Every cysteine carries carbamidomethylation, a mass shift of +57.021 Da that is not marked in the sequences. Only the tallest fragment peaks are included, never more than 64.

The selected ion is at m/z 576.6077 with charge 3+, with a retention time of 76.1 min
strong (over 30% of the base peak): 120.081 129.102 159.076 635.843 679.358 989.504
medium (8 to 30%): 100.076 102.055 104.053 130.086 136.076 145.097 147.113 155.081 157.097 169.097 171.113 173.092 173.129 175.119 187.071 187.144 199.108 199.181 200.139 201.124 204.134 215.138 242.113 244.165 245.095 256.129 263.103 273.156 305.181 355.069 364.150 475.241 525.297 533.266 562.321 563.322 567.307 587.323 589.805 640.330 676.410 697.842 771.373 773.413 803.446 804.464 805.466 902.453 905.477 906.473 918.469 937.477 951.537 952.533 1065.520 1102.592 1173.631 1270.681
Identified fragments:
* 147.11 = y1 +K
* 244.17 = y2 +P
* 773.41 = y8
* 902.45 = y9 +E
* 1065.52 = y10 +Y
* 533.27 = y10(2+)
* 589.81 = y11(2+) +L
* 640.33 = y12(2+) +T
* 697.84 = y13(2+) +D
* 771.37 = y14(2+) +F
* 187.07 = b2 +DA
* 129.10 = y1-H2O
* 130.09 = y1-NH3
* 157.10 = y3-H2O(2+)
* 159.08 = a2
* 242.11 = internal GSP
* 364.15 = internal FDT
* 102.06 = imm E
* 120.08 = imm F
* 136.08 = imm Y
ID: DAFDTLYEEGKAGSPK (confidence 99%)
Elemental formula: C76H114N18O28 | Calculated mass: 1726.8050 Da | Explained intensity: 39% | Neutral mass: 1726.801 Da | Stretches of unproven order: D1-A2, E9-S14

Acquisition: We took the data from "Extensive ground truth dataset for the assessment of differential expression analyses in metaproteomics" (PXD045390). Digestion of the proteins employed trypsin. Spectra from Orbitrap Exploris 480, fragmentation method HCD.